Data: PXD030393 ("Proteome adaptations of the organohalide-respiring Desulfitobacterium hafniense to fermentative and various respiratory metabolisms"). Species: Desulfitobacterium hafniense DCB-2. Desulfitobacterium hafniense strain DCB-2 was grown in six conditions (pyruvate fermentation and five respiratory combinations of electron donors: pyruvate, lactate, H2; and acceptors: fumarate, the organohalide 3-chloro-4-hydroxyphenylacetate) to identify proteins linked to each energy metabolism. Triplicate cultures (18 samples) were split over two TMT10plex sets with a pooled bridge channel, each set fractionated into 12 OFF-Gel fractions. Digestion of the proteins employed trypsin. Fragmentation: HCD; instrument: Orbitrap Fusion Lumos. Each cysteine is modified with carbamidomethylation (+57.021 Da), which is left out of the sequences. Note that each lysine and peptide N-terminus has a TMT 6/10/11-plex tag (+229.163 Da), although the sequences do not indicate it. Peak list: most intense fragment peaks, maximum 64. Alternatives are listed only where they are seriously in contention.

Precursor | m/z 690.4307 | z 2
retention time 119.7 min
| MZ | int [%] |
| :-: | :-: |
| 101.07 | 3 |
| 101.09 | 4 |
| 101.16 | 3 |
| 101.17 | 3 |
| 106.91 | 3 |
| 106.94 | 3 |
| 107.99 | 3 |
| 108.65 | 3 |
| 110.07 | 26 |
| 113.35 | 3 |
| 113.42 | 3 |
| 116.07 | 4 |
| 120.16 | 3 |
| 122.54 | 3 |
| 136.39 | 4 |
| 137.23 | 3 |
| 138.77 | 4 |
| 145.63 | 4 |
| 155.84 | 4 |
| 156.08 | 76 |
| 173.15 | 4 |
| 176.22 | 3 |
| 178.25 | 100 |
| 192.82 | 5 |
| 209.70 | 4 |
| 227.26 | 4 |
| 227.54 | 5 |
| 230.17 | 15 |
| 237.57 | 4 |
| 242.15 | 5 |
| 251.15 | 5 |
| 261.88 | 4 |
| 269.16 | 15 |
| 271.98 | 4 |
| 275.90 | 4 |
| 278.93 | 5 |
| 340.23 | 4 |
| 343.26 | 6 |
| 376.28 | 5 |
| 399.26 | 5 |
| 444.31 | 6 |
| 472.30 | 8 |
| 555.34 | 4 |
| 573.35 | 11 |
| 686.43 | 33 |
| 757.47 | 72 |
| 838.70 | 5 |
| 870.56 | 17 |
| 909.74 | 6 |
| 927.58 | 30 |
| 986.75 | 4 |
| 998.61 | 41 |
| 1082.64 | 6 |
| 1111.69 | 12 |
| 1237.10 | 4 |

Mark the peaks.
156.08	y1
269.16	y2
343.26	b1
472.30	b2
573.35	b3
686.43	b4
757.47	b5
870.56	b6
927.58	b7
998.61	b8
1111.69	b9
251.15	y2-H2O
555.34	b3-H2O
444.31	a2
242.15	int(AIG)
399.26	int(TLAI)
110.07	immonium H
230.17	tag ion

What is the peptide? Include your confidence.
LETLAIGALLH
How sure: 0.99